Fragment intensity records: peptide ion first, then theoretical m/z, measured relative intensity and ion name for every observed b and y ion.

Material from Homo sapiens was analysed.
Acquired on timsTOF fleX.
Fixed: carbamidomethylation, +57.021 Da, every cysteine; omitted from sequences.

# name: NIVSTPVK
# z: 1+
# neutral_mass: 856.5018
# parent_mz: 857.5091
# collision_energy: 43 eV
Product m/z	relative abundance	ion
711.404	544	b7
630.382	536	y6
531.314	1000	y5
444.282	598	y4
343.234	196	y3

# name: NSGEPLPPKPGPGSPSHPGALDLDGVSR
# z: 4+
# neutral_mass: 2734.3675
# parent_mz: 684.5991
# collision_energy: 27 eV
Product m/z	relative abundance	ion
1099.574	240	y11
874.463	1000	y8
761.379	504	y7
598.283	512	b6
550.291	669	y11^2
418.241	207	y4
388.146	364	b4

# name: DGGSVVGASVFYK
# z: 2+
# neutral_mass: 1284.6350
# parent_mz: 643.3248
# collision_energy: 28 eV
Product m/z	relative abundance	ion
1056.572	468	y10
976.473	258	b11
969.540	581	y9
870.472	476	y8
771.404	831	y7
730.337	541	b9
714.382	709	y6
643.345	1000	y5
643.305	532	b8
515.246	468	b6
457.245	484	y3
416.178	589	b5
317.109	371	b4
310.176	798	y2

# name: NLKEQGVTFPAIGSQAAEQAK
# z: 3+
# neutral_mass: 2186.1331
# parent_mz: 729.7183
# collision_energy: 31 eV
Product m/z	relative abundance	ion
1317.680	183	y13
1185.626	139	b11
1170.611	317	y12
1073.559	189	y11
1017.536	333	b9
1002.521	355	y10
889.437	328	y9
870.468	206	b8
832.416	350	y8
821.433	672	b16^2
769.420	344	b7
745.384	450	y7
678.370	333	b13^2
670.352	517	b6
659.344	461	y13^2
649.859	355	b12^2
617.325	461	y6
613.330	278	b5
585.809	1000	y12^2
557.798	222	b10^2
501.764	706	y10^2
485.272	250	b4
475.251	317	y4
416.712	605	y8^2
346.208	172	y3
228.134	56	b2

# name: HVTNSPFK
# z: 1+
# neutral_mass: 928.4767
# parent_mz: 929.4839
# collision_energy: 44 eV
Product m/z	relative abundance	ion
792.425	338	y7
783.378	559	b7
693.357	809	y6
592.309	824	y5
539.257	1000	b5
478.266	699	y4
452.225	596	b4
391.234	478	y3

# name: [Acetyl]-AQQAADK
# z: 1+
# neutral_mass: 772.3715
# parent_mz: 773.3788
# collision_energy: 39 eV
Product m/z	relative abundance	ion
660.331	673	y6
532.273	490	y5
441.209	1000	b4
370.172	923	b3
333.177	394	y3

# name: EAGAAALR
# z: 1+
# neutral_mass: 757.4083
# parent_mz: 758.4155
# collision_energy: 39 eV
Product m/z	relative abundance	ion
584.304	562	b7
558.336	438	y6
471.220	719	b6
400.183	430	b5
329.146	1000	b4
258.108	625	b3

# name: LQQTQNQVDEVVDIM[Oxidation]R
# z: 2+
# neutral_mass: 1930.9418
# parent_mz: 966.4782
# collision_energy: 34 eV
Product m/z	relative abundance	ion
1461.700	417	y12
1382.691	231	b12
1333.642	343	y11
1283.623	380	b11
1091.540	491	y9
1055.512	176	b9
992.472	102	y8
940.485	324	b8
841.416	481	b7
748.402	463	y6
713.358	963	b6
649.334	954	y5
599.315	352	b5
550.265	815	y4
435.238	1000	y3
370.208	759	b3
322.154	713	y2

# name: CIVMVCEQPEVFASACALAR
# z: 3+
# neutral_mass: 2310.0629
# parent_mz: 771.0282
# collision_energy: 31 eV
Product m/z	relative abundance	ion
1345.595	586	b11
1246.526	735	b10
1065.551	299	y10
1020.431	414	b8
966.483	402	y9
819.414	540	y8
763.330	597	b6
748.377	528	y7
661.345	391	y6
646.327	873	y12^2
603.299	712	b5
590.308	689	y5
533.279	988	y10^2
504.231	908	b4
483.745	1000	y9^2
430.277	126	y4
373.190	597	b3

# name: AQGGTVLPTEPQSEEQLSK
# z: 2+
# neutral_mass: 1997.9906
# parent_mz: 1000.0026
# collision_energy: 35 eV
Product m/z	relative abundance	ion
1485.743	954	y13
1372.659	368	y12
1045.516	529	y9
954.489	103	b10
627.346	919	b7
604.330	896	y5
415.194	1000	b5